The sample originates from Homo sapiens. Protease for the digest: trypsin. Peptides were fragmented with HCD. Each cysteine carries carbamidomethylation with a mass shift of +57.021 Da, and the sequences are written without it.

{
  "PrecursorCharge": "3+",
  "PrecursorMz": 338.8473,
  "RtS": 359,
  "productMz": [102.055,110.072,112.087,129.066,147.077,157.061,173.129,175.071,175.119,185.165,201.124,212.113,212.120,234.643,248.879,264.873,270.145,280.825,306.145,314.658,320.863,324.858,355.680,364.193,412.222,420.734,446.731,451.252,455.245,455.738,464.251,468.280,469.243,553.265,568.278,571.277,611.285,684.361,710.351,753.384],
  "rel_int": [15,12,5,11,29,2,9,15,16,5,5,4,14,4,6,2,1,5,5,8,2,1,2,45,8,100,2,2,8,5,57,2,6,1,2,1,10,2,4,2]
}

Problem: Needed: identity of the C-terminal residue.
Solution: Arginine, i.e. R.

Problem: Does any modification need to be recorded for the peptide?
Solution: No, nothing to report.

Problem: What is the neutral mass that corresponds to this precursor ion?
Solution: Take the m/z, subtract 1.00728, multiply what remains by 3, and you get 1013.520 Da.

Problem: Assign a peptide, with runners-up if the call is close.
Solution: SSLVCHRR, 0.99

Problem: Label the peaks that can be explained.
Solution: 175.119 is y1, 468.280 is y3, 234.643 is y3(2+), 314.658 is y4(2+), 364.193 is y5(2+), 420.734 is y6(2+), 280.825 is y6(3+), 464.251 is y7(2+), 175.071 is b2, 451.252 is y3-NH3, 611.285 is y4-NH3, 306.145 is y4-NH3(2+), 710.351 is y5-NH3, 355.680 is y5-NH3(2+), 412.222 is y6-NH3(2+), 455.245 is y7-H2O(2+), 455.738 is y7-NH3(2+), 157.061 is b2-H2O, 270.145 is b3-H2O, 147.077 is a2, 173.129 is SL-CO internal, 201.124 is SL internal, 553.265 is VCHR internal, 110.072 is imm(H), 112.087 is imm(R-NH3)